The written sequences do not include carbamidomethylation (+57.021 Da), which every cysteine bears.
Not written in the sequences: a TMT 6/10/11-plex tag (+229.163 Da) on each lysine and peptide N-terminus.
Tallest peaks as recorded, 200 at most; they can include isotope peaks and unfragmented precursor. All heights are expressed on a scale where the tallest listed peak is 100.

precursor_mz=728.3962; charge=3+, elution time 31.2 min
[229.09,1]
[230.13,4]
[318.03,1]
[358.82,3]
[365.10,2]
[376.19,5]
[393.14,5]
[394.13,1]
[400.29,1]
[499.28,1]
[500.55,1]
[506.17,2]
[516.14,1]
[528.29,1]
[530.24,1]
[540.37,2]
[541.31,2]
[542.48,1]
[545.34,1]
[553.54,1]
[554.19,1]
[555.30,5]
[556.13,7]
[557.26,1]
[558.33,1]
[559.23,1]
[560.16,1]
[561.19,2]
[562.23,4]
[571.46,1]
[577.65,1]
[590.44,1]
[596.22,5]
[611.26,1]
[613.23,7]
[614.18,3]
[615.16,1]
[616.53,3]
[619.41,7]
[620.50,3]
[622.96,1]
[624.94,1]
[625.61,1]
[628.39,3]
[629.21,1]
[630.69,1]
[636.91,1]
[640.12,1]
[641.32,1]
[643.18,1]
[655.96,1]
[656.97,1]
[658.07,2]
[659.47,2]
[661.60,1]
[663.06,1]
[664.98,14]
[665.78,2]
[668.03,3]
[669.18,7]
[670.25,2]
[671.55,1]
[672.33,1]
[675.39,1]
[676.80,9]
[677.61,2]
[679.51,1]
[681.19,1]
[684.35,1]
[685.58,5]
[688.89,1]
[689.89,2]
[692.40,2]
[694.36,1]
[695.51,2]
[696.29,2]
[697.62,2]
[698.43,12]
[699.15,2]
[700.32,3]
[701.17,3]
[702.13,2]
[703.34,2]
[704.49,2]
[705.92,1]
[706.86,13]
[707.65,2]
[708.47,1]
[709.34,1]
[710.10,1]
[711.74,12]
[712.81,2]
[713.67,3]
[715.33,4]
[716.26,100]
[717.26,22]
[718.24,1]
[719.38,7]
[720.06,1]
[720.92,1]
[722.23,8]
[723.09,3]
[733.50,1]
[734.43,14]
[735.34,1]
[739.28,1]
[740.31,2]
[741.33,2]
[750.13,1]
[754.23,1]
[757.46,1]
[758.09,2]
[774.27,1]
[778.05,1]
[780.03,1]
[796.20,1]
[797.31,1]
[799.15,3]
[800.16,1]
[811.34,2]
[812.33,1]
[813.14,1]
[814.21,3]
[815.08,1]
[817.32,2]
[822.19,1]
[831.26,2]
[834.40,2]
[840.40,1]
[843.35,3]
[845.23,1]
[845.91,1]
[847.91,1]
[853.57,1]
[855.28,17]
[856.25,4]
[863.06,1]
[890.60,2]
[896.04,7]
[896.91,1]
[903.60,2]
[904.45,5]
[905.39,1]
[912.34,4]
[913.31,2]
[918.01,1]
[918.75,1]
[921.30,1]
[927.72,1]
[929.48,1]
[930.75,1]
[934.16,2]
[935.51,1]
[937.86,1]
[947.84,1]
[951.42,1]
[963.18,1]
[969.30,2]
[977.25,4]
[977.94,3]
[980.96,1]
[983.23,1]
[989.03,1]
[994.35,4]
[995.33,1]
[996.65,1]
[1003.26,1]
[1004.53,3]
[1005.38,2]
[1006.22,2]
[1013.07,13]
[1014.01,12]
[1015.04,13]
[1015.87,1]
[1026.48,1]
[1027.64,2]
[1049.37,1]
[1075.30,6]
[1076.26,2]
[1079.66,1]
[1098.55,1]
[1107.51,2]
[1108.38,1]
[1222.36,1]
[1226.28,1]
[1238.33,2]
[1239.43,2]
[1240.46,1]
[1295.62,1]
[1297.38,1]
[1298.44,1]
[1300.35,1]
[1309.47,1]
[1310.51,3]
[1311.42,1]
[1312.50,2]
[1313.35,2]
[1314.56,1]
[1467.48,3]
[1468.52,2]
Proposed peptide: YYIADRLNNDPGWK
Posterior probability: 99%
PTMs: only the fixed ones
Molecular formula: C95[13C]8H153N23[15N]2O27
Calculated monoisotopic mass: 2182.1577 Da
Precursor mass error: +4.2 ppm
Bonds covered: 9 of 13
Taxon: Homo sapiens
Order taken from the database: R6-N9, P11-G12
Matched peaks: 365.10 is a1 | 376.19 is y1 | 393.14 is b1 | 394.13 is b1 13C | 556.13 is b2 | 557.26 is b2 13C | 562.23 is y2 | 664.98 is y9^2 | 669.18 is b3 | 670.25 is b3 13C | 676.80 is b9^2 | 698.43 is y4-H2O | 716.26 is y4 | 717.26 is y4 13C | 722.23 is y10^2 or b4-H2O | 734.43 is b10^2 | 740.31 is b4 | 811.34 is b12^2 | 855.28 is b5 | 856.25 is b5 13C | 904.45 is b13^2 | 994.35 is b6-NH3 | 995.33 is b6-NH3 13C | 1467.48 is b10 | 1468.52 is b10 13C

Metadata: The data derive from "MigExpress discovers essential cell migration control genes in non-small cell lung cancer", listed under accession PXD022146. The sample was obtained from Homo sapiens. Recorded for this sample: material: cultured cells (cell lysate); medium: RPMI with 10% FBS. The enzyme used for digestion was trypsin. Instrument and fragmentation method: Orbitrap Fusion Lumos, CID. Fragment m/z values are accurate only to about 0.5.